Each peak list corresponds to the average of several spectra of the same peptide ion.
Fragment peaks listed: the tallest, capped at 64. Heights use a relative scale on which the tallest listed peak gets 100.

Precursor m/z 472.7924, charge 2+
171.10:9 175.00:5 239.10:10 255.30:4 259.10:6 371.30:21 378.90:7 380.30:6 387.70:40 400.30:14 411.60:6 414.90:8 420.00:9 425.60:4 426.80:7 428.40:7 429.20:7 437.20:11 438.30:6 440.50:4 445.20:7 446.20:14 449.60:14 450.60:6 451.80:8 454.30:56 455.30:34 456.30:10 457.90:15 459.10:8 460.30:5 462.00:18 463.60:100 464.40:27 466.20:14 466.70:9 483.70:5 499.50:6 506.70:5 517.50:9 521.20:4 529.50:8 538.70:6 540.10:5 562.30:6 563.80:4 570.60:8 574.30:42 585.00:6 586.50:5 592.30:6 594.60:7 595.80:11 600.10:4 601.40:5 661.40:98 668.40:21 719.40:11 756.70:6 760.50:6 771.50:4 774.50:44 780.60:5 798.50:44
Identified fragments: 446.20 is y4, 517.50 is y5 +A, 574.30 is y6 +G, 661.40 is y7 +S, 774.50 is y8 +I, 387.70 is y8²⁺, 171.10 is b2 +GL, 371.30 is b4 +IS, 798.50 is b9, 400.30 is a5, 463.60 is p-H2O²⁺
Candidate: GLISGASLVK
Conf.: almost certain
PTMs: none
Formula: C42H77N11O13
Share of listed intensity explained: 47%
Species: Schizosaccharomyces pombe

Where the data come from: Sample: Schizosaccharomyces pombe. Precursors were fragmented using CID. The fragment scans are low resolution (about ±0.5 m/z).